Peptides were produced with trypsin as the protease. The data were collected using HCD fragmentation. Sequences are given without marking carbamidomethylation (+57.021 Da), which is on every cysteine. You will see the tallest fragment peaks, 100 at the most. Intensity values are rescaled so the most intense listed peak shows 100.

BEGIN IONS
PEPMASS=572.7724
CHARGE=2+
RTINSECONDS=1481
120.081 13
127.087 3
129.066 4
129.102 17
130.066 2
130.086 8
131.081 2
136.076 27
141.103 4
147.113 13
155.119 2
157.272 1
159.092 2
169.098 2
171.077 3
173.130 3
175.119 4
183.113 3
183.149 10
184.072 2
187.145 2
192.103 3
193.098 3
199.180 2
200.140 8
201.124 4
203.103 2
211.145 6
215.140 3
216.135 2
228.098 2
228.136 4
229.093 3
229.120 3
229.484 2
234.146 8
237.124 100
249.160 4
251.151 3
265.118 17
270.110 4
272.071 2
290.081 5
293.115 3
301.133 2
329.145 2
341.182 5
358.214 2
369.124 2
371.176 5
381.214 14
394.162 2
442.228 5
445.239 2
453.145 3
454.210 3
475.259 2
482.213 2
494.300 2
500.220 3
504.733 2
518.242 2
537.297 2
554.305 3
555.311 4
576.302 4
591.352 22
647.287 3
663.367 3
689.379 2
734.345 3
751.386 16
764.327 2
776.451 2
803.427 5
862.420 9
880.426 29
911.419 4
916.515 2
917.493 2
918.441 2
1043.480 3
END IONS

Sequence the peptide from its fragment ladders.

The 2+ precursor at m/z 572.7724 corresponds to a neutral mass of 1143.530 Da.

y-ion ladder, read starting at the C-terminus, from H2O plus a proton (19.018):
y1 147.113: +128.095 = K
y2 234.146: +87.033 = S
y3 381.214: +147.068 = F
y4 494.300: +113.086 = L/I
y5 591.352: +97.052 = P
y6 751.386: +160.034 = C(+57.02)
y7 880.426: +129.040 = E
y8 1043.480: +163.054 = Y
MH+ exceeds the last y ion by 101.06, corresponding to T

b series | from N-terminus | start H+ (1.007):
b2 265.118: +264.111 = maybe T + Y; order not shown
b3 394.162: +129.044 = E
b? 764.327: +370.165 = a gap that this step does not resolve
Interval from the last b ion to the full peptide (MH+ less H2O): 362.20 = a gap that this step does not resolve

Peptide: TYECPIFSK | calculated mass: 1143.527 Da. The masses do not tell L from I, so that choice is not read from the ladders.

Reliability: firm
What each peak is: 120.081: immonium F, 129.102: y1-H2O, 130.086: y1-NH3, 136.076: immonium Y, 147.113: y1, 183.149: int. PI-CO, 211.145: int. PI, 216.135: y2-H2O, 234.146: y2, 237.124: a2, 265.118: b2, 272.071: int. EC-H2O, 290.081: int. EC, 293.115: int. YE, 358.214: int. PIF, 371.176: int. CPI, 381.214: y3, 394.162: b3, 453.145: int. YEC, 494.300: y4, 500.220: int. ECPI, 518.242: int. CPIF, 591.352: y5, 751.386: y6, 764.327: b6, 862.420: y7-H2O, 880.426: y7, 1043.480: y8